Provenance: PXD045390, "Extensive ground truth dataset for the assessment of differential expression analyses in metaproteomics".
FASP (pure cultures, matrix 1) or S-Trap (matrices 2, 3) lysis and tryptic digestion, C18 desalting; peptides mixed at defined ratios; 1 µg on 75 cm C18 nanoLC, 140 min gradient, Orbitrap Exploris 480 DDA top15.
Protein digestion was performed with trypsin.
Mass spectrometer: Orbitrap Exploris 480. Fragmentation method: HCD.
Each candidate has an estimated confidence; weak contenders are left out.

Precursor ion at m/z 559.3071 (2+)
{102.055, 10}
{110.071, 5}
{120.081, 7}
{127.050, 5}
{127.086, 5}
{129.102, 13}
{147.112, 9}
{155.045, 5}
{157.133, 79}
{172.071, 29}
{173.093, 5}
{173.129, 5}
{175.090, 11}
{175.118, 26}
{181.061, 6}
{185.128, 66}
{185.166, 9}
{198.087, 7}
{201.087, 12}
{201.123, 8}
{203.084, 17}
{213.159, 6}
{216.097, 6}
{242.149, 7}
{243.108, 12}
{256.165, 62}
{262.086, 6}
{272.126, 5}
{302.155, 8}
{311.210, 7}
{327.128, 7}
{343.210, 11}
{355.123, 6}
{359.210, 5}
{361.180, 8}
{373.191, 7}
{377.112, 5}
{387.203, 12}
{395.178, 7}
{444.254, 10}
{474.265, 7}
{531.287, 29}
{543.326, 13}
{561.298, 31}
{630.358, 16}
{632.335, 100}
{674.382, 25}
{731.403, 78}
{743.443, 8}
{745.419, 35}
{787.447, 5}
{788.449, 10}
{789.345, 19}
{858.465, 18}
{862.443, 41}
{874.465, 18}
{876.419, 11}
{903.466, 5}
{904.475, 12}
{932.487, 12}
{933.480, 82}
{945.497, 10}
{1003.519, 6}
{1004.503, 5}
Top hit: AIAMVTSTPAR
Posterior probability: 99%
Modifications: none
Theoretical neutral mass: 1116.5961 Da
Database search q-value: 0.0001
Measured neutral mass: 1116.600 Da
Stretches of unproven order: A1-I2, P9-A10
Peaks accounted for:
  157.133 a2
  173.129 int(VT-CO)
  175.090 int(AM-CO)
  175.118 y1
  185.128 b2
  201.123 int(VT)
  203.084 int(AM)
  256.165 b3
  302.155 int(AMV)
  343.210 y3
  359.210 a4
  387.203 b4
  444.254 y4
  531.287 y5
  632.335 y6
  731.403 y7
  862.443 y8
  933.480 y9
Apparently also in the isolation window: GNAEALSLADR [z=2] - b2 172.071, b3 243.108, y3 361.180, y4 474.265, y5 561.298, y6 674.382, y7 745.419, y8 874.465, y9 945.497